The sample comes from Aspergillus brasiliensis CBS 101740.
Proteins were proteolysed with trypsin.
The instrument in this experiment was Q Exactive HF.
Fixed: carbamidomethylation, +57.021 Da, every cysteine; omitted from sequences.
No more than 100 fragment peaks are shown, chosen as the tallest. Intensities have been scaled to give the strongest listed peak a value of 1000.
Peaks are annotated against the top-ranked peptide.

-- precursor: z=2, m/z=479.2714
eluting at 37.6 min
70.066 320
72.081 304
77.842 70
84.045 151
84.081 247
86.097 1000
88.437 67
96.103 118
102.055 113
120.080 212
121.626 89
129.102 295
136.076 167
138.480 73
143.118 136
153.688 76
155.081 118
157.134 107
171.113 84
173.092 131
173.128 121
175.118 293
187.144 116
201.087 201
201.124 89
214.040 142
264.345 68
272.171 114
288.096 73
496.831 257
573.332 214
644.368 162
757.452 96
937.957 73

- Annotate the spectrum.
  175.12 → y(1) +R
573.33 → y(5)
644.37 → y(6) +A
757.45 → y(7) +I
201.09 → b(2) +AE
173.09 → a(2)
72.08 → immonium V
84.05 → immonium E-H2O
86.10 → immonium L/I
102.06 → immonium E

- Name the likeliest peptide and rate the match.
  AEIAIEVGR
Confidence: high
Not ruled out: none close

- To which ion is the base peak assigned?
  m/z 86.097 is due to immonium L/I, that is, the immonium ion of leucine or isoleucine.